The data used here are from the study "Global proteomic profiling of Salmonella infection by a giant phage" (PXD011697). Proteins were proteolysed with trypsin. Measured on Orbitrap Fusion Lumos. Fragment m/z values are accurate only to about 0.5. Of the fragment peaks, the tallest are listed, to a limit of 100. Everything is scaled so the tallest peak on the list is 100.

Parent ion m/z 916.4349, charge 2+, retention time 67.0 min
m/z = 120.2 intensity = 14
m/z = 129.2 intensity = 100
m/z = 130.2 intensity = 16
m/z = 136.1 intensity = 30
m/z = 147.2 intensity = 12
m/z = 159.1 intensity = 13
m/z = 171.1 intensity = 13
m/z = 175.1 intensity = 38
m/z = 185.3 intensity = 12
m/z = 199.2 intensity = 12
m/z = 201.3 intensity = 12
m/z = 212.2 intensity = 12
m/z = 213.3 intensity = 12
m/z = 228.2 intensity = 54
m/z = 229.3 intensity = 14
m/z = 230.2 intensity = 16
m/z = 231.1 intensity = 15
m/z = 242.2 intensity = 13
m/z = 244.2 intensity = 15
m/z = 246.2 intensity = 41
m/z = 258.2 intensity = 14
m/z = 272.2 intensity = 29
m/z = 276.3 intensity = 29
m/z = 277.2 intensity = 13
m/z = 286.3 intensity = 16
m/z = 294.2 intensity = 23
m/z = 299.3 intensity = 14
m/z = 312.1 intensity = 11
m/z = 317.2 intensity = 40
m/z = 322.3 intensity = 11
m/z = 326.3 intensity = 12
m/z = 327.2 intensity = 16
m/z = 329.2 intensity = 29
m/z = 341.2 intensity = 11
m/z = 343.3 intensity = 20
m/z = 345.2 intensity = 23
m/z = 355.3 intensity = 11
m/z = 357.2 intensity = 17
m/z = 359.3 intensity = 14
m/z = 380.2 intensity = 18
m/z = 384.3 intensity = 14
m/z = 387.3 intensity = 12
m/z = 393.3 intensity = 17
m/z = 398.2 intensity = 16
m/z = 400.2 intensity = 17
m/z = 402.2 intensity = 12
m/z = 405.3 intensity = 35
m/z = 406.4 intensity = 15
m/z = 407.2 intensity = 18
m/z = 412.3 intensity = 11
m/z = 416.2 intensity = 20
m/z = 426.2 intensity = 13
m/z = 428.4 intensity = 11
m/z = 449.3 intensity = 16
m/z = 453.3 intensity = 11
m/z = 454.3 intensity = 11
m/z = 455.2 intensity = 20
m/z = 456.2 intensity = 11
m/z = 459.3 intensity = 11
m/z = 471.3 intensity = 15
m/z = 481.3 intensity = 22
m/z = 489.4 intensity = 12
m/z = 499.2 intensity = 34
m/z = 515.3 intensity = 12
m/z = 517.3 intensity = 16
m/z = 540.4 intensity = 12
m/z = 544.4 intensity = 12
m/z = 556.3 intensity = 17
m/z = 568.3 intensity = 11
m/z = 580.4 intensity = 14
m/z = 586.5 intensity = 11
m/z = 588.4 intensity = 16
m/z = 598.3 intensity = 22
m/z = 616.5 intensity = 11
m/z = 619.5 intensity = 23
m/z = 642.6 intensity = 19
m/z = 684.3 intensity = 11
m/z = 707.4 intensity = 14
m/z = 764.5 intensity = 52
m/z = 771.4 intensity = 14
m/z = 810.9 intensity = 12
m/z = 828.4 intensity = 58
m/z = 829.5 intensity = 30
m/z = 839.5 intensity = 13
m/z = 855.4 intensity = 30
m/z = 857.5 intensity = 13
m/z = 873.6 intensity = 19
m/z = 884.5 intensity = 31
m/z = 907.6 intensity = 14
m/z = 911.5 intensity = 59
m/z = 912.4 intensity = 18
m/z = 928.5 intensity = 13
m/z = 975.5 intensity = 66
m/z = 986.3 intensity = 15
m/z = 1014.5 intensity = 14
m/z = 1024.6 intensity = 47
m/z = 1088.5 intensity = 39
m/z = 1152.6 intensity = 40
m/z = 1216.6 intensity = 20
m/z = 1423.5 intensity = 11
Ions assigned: 975.5: y(8), 828.4: y(7), 228.2: b(3)-H2O, 246.2: b(3), 317.2: a(4), 1088.5: y(9), 175.1: y(1), 499.2: b(6)-H2O, 136.1: Imm-Y, 829.5: y(7) 13C, 345.2: b(4), 598.3: b(7)-H2O, 1216.6: y(10), 393.3: y(3), 556.3: y(4), 517.3: b(6), 327.2: b(4)-H2O, 588.4: a(7), 907.6: p-H2O++, 120.2: Imm-F, 771.4: y(6), 171.1: b(2)-H2O, 857.5: b(9), 839.5: b(9)-H2O, 402.2: b(5), 616.5: b(7), 684.3: y(5), 322.3: y(2)
Assignment: TSGVGDVQLFGSQYAM(ox)R (0.99)
Mods: oxidation on M16; Formula: C78H122N22O27S; Calculated mass: 1830.8570 Da; Precursor error: -1.0 ppm; Intensity explained: 34%; Cleavages seen: 14 of 16; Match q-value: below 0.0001